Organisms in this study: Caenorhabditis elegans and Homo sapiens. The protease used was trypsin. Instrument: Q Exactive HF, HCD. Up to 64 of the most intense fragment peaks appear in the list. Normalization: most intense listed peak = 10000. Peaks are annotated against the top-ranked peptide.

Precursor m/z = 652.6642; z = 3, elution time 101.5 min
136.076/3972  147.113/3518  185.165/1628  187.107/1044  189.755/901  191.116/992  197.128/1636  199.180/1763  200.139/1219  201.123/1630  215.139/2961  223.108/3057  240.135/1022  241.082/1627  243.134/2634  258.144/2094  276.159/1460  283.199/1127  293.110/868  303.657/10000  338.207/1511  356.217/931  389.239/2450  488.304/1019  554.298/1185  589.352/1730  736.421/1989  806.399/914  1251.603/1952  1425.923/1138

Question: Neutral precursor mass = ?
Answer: (m/z − 1.00728) × 3 = 1954.971 Da.

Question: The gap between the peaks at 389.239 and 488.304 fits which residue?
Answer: The match is valine (V): gap 99.065, residue mass 99.068.

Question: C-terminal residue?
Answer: It is lysine (K).

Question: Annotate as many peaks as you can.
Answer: y1 +K (147.113), y2 +E (276.159), y3 +L (389.239), y4 +V (488.304), y5 +T (589.352), y6 +F (736.421), y10 (1251.603), b2 +EL (243.134), b3 +L (356.217), y2-H2O (258.144), b3-H2O (338.207), a2 (215.139), internal VS (187.107), internal TV (201.123), internal YE (293.110), Y immonium (136.076)

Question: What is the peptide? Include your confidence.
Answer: ELLVSYEEEQFTVLEK, 0.99

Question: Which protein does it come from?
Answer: Ribosomal biogenesis protein LAS1L (LAS1L, Q9Y4W2, Homo sapiens), residues 271 to 286.

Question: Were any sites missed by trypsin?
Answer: Zero.

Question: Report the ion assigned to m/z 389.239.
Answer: m/z 389.239 is assigned as y3, that is, the last 3 residues (LEK), charge 1+.

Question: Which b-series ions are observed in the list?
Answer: b2 and b3.